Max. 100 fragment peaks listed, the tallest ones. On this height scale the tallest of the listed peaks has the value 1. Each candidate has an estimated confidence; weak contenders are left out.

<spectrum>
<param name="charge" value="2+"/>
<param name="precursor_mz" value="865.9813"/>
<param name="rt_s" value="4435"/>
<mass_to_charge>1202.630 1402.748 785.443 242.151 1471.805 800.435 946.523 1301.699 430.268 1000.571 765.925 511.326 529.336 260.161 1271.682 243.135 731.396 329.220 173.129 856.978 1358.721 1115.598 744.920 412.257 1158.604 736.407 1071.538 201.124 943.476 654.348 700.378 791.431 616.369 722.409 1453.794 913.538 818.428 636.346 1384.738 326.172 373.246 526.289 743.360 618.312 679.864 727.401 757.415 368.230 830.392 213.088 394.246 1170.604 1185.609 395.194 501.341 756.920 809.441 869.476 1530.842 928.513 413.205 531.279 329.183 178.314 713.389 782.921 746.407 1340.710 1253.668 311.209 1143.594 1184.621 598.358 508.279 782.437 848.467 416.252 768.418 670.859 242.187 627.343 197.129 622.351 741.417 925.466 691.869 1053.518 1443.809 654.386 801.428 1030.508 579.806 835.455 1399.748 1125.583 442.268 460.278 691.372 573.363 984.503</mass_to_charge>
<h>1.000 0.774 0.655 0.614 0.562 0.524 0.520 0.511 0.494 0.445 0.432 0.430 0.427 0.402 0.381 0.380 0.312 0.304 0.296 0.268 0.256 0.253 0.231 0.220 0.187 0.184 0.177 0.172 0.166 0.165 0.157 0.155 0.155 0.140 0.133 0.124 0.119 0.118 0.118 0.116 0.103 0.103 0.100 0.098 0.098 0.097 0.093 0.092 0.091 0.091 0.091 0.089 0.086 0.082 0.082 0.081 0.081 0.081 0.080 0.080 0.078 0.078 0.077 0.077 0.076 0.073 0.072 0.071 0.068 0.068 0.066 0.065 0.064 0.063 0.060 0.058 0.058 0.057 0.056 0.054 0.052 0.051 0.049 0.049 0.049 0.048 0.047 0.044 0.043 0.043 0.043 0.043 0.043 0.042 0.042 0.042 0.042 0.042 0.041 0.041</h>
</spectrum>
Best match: SLKTVSDSKPDLSLQL
Est. probability: 99%
Other contenders: nothing close
Modified residues: none; Precursor mass error: +1.1 ppm; Matched intensity: 83%; Protein match: Glutaminyl-peptide cyclotransferase (QPCT, Q16769); Residues: 180-195; Organism: Homo sapiens; Precursor neutral mass: 1729.948 Da
Annotated peaks: 173.129 is a2 | 201.124 is b2 | 213.088 is int(PD) | 242.151 is y2-H2O | 242.187 is int(LK) | 243.135 is y2-NH3 | 260.161 is y2 | 311.209 is b3-H2O | 326.172 is int(PDL) | 329.183 is int(SLQ) | 329.220 is b3 | 373.246 is y3 | 412.257 is b4-H2O | 413.205 is int(PDLS) | 416.252 is int(KTVS) | 430.268 is b4 | 442.268 is y4-H2O | 460.278 is y4 | 501.341 is a5 | 511.326 is b5-H2O | 526.289 is int(PDLSL) | 529.336 is b5 | 573.363 is y5 | 579.806 is b11 2+ | 598.358 is b6-H2O | 616.369 is b6 | 627.343 is b12-H2O 2+ | 636.346 is b12 2+ | 654.348 is int(PDLSLQ) | 670.859 is b13-H2O 2+ | 679.864 is b13 2+ | 713.389 is b7-H2O | 727.401 is b14-H2O 2+ | 731.396 is b7 | 736.407 is b14 2+ | 756.920 is y14-H2O 2+ | 757.415 is y14-NH3 2+ | 765.925 is y14 2+ | 768.418 is y7-NH3 | 785.443 is y7 | 791.431 is b15-H2O 2+ | 800.435 is b15 2+ | 818.428 is b8 | 856.978 is precursor-H2O 2+ | 913.538 is y8 | 928.513 is b9-H2O | 946.523 is b9 | 1000.571 is y9 | 1115.598 is y10 | 1158.604 is b11 | 1184.621 is y11-H2O | 1185.609 is y11-NH3 | 1202.630 is y11 | 1253.668 is b12-H2O | 1271.682 is b12 | 1301.699 is y12 | 1340.710 is b13-H2O | 1358.721 is b13 | 1384.738 is y13-H2O | 1402.748 is y13 | 1443.809 is a14 | 1453.794 is b14-H2O | 1471.805 is b14 | 1530.842 is y14

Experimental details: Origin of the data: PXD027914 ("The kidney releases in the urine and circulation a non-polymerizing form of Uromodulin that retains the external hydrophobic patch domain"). Taxonomy: Homo sapiens. Proteins were cut into peptides with chymotrypsin. Fragmentation technique: HCD.